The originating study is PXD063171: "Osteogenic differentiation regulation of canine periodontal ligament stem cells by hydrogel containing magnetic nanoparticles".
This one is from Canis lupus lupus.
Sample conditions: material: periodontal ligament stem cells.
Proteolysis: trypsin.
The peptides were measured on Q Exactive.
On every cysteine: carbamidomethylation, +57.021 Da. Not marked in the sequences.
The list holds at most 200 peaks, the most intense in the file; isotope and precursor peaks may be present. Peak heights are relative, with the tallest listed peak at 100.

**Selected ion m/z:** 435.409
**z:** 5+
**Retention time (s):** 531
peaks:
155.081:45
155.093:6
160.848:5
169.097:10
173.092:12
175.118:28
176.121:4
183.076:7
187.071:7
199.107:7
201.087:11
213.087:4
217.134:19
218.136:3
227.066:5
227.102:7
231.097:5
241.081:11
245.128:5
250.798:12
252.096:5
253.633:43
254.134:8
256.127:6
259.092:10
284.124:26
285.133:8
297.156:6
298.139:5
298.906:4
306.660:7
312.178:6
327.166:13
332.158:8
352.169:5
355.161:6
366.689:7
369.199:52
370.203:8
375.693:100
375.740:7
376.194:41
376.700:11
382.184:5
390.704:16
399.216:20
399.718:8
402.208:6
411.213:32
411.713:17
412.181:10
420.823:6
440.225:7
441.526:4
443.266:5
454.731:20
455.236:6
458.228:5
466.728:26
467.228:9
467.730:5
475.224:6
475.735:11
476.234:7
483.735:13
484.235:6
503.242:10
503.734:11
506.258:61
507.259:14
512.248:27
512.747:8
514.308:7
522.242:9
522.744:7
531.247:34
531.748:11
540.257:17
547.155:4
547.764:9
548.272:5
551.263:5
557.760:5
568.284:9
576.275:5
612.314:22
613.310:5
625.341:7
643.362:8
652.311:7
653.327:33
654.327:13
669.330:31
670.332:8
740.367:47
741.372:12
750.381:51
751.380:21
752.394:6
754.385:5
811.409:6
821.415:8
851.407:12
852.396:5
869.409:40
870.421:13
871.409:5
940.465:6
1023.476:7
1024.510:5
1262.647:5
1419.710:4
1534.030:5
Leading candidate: GPEATRPAQDAEEAPFHGHR, probability 99%
Bond coverage: 16 of 19; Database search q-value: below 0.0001; Stretches of unproven order: G1-P2, T5-R6, P7-A8
Peaks accounted for:
175.118  y1
312.178  y2
369.199  y3
506.258  y4
253.633  y4(2+)
653.327  y5
327.166  y5(2+)
750.381  y6
375.693  y6(2+)
250.798  y6(3+)
821.415  y7
411.213  y7(2+)
475.735  y8(2+)
540.257  y9(2+)
155.081  b2
284.124  b3
355.161  b4
612.314  b6
306.660  b6(2+)
390.704  b8(2+)
454.731  b9(2+)
1023.476  b10
512.248  b10(2+)
547.764  b11(2+)
352.169  y3-17
466.728  y8-18(2+)
531.247  y9-18(2+)
503.242  b10-18(2+)
503.734  b10-17(2+)
256.127  a3
169.097  int PA
173.092  int AT
183.076  int EA-18
187.071  int DA
199.107  int PE-28
201.087  int EA
217.134  int PF-28
227.102  int PE
231.097  int EE-28
241.081  int EE-18
245.128  int PF
259.092  int EE
285.133  int FH
297.156  int PAQ
298.139  int PEA
382.184  int PFH
412.181  int PAQD
176.121  y1 isotope
218.136  int PF-28 isotope
254.134  y4(2+) isotope
370.203  y3 isotope
376.194  y6(2+) isotope
411.713  y7(2+) isotope
455.236  b9(2+) isotope
467.228  y8-18(2+) isotope
467.730  y8-18(2+) 2nd isotope
476.234  y8(2+) isotope
507.259  y4 isotope
512.747  b10(2+) isotope
531.748  y9-18(2+) isotope
654.327  y5 isotope
751.380  y6 isotope